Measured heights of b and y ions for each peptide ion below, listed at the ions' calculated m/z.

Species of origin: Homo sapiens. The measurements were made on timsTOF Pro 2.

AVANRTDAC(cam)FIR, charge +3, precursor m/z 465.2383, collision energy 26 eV
288.203	6 (y2+)
576.783	24 (y9++)
595.302	31 (y4+)
612.301	100 (y10++)
661.835	29 (y11++)
666.339	6 (y5+)
728.369	6 (b7+)
781.366	12 (y6+)
882.414	6 (y7+)

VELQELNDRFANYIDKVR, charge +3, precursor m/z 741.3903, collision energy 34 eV
229.118	33 (b2+)
342.202	15 (b3+)
397.232	70 (y6++)
402.282	18 (y3+)
454.253	36 (y7++)
470.261	52 (b4+)
517.309	33 (y4+)
599.304	67 (b5+)
630.393	59 (y5+)
641.357	61 (y10++)
658.336	48 (b11++)
712.388	15 (b6+)
755.892	15 (y12++)
796.889	65 (b13++)
812.434	21 (y13++)
853.431	15 (b14++)
876.955	62 (y14++)
907.500	44 (y7+)
940.984	79 (y15++)
941.457	86 (b8+)
997.526	77 (y16++)
1062.048	100 (y17++)

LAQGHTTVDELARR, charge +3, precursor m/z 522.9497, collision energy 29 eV
322.696	47 (y5++)
380.209	44 (y6++)
429.743	18 (y7++)
480.267	33 (y8++)
515.341	47 (y4+)
530.791	94 (y9++)
599.320	85 (y10++)
608.315	20 (b6+)
618.815	8 (b12++)
627.831	82 (y11++)
644.384	23 (y5+)
691.860	100 (y12++)
696.865	23 (b13++)
727.379	76 (y13++)
759.411	19 (y6+)
858.479	36 (y7+)
959.527	32 (y8+)
1052.501	26 (b10+)

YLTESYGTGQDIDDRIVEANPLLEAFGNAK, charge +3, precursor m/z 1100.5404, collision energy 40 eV
277.155	39 (b2+)
507.245	36 (b4+)
530.295	29 (y10++)
594.277	74 (b5+)
607.320	39 (y6+)
736.362	29 (y7+)
757.340	50 (b6+)
849.446	14 (y8+)
915.409	38 (b8+)
928.997	59 (y17++)
963.958	100 (b17++)
986.510	14 (y18++)
1059.583	48 (y10+)
1063.997	12 (b19++)
1100.490	14 (b10+)
1100.566	70 (y20++)
1121.019	55 (b20++)
1173.626	12 (y11+)
1243.630	99 (y23++)
1244.663	36 (y12+)
1272.141	75 (y24++)
1282.629	14 (b23++)
1353.672	29 (y25++)
1373.706	14 (y13+)
1397.188	64 (y26++)
1472.774	12 (y14+)
1512.233	29 (y28++)
1577.254	35 (b29++)